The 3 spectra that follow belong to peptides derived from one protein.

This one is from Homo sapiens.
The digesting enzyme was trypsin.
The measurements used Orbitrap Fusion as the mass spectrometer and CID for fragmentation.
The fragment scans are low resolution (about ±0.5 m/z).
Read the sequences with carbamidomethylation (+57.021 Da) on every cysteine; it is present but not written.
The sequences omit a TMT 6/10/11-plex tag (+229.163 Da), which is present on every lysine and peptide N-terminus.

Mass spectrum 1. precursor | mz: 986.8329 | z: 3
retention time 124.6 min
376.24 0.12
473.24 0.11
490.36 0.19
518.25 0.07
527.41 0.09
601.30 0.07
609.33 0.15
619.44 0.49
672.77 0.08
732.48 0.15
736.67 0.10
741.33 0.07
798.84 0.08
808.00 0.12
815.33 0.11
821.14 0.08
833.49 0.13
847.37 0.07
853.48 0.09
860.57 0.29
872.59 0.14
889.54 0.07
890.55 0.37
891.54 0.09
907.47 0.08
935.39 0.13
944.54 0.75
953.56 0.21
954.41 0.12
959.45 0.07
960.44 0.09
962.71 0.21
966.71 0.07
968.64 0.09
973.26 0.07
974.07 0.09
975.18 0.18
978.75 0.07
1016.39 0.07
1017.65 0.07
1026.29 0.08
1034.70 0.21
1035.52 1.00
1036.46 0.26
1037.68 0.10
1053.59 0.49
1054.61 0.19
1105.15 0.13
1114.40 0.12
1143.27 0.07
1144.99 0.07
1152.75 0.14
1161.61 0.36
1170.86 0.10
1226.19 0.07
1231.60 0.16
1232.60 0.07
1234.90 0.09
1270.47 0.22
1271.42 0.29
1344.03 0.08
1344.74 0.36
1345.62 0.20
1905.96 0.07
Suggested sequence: TYDGPGSQPVICQSSVYGTLENK (0.99)
Annotation:
y1: 376.24
y2-NH3: 473.24
y2: 490.36
y7 2+: 527.41
y3-H2O: 601.30
b3: 609.33
y3: 619.44
b11 2+: 672.77
y4: 732.48
y12-H2O 2+: 798.84
y12 2+ or b13-H2O 2+: 808.00
y5: 833.49
b14 2+: 860.57
y6-H2O: 872.59
b7-H2O: 889.54
y6: 890.55
y6 isotope: 891.54
b7: 907.47
b16-H2O 2+: 944.54
b16 2+ or y15-H2O 2+: 953.56
y15 2+: 962.71
b17-H2O 2+ or y16 2+: 1026.29
b8: 1035.52
b8 isotope: 1036.46
y7: 1053.59
y7 isotope: 1054.61
b19-H2O 2+: 1105.15
b19 2+: 1114.40
y8: 1152.75
b20-H2O 2+: 1161.61
b20 2+: 1170.86
b21-H2O 2+: 1226.19
b10: 1231.60
b10 isotope: 1232.60
b11: 1344.74
b11 isotope: 1345.62
b16: 1905.96

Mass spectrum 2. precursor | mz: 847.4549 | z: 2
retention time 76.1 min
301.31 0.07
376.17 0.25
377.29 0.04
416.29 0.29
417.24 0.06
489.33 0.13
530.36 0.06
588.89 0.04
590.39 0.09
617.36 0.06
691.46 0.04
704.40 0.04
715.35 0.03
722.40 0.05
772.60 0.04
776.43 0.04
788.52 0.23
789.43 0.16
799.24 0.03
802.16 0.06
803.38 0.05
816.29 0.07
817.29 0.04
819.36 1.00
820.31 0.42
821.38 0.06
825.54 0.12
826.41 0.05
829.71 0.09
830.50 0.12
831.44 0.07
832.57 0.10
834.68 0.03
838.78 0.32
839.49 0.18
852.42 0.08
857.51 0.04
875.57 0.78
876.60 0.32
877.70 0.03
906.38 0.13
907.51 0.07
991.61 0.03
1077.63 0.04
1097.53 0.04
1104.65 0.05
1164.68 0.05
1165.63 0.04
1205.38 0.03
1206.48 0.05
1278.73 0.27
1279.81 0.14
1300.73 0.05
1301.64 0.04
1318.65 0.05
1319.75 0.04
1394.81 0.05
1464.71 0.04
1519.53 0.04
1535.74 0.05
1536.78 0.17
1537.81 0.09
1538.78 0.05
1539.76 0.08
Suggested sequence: ADNSSDSPTTLK (0.99)
Annotation:
b1: 301.31
y1: 376.17
y1 isotope: 377.29
b2: 416.29
b2 isotope: 417.24
y2: 489.33
b3: 530.36
y3: 590.39
b4: 617.36
y4: 691.46
b5: 704.40
y5: 788.52
b6: 819.36
b6 isotope: 820.31
prec-H2O 2+: 838.78
y6-H2O: 857.51
y6: 875.57
y6 isotope: 876.60
b7: 906.38
b7 isotope: 907.51
y8: 1077.63
b9: 1104.65
y9: 1164.68
y9 isotope: 1165.63
y10: 1278.73
y10 isotope: 1279.81
b11-H2O: 1300.73
b11: 1318.65
b11 isotope: 1319.75

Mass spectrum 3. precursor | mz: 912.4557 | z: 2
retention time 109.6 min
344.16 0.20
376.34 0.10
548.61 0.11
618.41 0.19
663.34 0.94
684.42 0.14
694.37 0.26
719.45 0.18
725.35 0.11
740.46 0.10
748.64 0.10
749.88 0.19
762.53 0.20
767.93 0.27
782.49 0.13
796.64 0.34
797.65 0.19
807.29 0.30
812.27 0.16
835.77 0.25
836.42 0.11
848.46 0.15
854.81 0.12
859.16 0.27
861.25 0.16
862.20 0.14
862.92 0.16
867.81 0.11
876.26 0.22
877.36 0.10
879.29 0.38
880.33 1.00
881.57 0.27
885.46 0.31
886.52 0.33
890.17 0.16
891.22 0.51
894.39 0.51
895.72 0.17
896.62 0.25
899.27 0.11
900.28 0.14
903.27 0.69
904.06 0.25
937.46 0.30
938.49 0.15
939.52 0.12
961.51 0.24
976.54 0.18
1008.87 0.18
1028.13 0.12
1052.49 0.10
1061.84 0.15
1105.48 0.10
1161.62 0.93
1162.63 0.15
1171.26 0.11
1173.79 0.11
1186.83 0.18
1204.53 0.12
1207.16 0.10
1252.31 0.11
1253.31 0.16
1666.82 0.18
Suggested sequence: CSADSLLETNEISR (0.99)
Annotation:
y5: 618.41
b4: 663.34
y6: 719.45
y7: 848.46
prec-H2O 2+: 903.27
y8: 961.51
b7: 976.54
b8: 1105.48
y10: 1161.62
y10 isotope: 1162.63

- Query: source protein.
  Protein TASOR 2 (TASOR2, Q5VWN6).